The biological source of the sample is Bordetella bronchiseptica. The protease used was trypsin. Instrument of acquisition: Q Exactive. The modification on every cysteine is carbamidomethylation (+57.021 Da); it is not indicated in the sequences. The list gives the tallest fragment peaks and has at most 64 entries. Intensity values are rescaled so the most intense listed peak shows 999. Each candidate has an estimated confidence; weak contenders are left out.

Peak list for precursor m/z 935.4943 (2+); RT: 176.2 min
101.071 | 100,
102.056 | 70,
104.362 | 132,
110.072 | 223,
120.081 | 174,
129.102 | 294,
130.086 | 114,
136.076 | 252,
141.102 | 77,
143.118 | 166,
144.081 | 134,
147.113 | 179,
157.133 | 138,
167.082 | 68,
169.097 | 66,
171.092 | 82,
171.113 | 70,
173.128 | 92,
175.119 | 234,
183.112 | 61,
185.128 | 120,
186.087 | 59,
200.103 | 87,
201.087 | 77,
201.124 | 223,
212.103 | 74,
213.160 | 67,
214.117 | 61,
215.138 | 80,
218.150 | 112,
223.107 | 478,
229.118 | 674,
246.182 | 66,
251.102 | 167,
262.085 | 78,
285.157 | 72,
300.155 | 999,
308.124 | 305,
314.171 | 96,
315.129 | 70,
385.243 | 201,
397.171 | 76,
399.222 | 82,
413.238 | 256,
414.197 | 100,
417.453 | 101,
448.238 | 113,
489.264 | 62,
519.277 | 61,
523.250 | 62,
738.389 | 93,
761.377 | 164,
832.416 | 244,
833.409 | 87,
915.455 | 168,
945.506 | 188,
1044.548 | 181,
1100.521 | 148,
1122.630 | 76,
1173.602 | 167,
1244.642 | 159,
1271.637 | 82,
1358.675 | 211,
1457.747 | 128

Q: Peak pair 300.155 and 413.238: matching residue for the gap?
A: Gap of 113.083 observed, consistent with residue mass 113.084 for leucine or isoleucine (L/I).

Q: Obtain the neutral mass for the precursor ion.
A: That works out to 1868.974 Da: (m/z − 1.00728) × 2.

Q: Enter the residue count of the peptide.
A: The peptide is 18 residues long.

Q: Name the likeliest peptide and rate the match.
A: VEAIVNAEVLANQATEAK - good

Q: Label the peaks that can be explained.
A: y1 = 147.113 | y2 = 218.150 | y4 = 448.238 | y5 = 519.277 | y7 = 761.377 | y8 = 832.416 | y9 = 945.506 | y11 = 1173.602 | y12 = 1244.642 | y13 = 1358.675 | y14 = 1457.747 | b2 = 229.118 | b3 = 300.155 | b4 = 413.238 | y1-18 = 129.102 | y1-17 = 130.086 | a2 = 201.124 | a4 = 385.243 | internal-AI-28 = 157.133 | internal-AI = 185.128 | internal-NA = 186.087 | internal-QA = 200.103 | internal-EA = 201.087 | internal-IV = 213.160 | internal-VN = 214.117 | internal-VNA = 285.157 | internal-EAI = 314.171 | internal-NAE = 315.129 | internal-VNAE = 414.197 | Q immonium = 101.071 | E immonium = 102.056

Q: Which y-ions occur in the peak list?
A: y1, y2, y4, y5, y7, y8, y9, y11, y12, y13 and y14.